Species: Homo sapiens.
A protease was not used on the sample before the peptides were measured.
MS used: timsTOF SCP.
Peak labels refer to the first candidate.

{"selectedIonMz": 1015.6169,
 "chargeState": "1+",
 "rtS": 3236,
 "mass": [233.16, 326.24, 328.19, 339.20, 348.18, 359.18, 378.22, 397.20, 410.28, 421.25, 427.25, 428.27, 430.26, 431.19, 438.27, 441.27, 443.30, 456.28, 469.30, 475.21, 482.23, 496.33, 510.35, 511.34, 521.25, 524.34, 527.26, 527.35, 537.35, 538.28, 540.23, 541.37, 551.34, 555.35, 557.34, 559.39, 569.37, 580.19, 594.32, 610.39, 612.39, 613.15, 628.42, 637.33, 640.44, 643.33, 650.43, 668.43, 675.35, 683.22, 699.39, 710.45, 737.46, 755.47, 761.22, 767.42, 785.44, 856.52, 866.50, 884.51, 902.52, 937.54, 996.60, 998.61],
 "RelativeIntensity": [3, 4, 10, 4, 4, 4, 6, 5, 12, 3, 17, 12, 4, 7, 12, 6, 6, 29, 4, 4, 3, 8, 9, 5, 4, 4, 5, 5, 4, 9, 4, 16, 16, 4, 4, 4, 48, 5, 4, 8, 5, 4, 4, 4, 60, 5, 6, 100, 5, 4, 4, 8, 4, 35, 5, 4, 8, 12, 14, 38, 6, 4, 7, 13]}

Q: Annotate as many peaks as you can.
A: y3+ +SEL 348.18, y6+ +DLV 675.35, b4+ 456.28, b5+ +L 569.37, b6+ +V 668.43, b7+ +S 755.47, b8+ +E 884.51, b4-H2O+ 438.27, b6-H2O+ 650.43, b8-H2O+ 866.50, a5+ 541.37, a6+ 640.44, a8+ 856.52, internal IVD 328.19, internal VDLV 427.25, internal IVDL 441.27

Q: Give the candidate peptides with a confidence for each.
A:
#1 KIVDLVSEL: 99%

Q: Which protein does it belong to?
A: Kallistatin (SERPINA4, P29622), residues 193 to 201.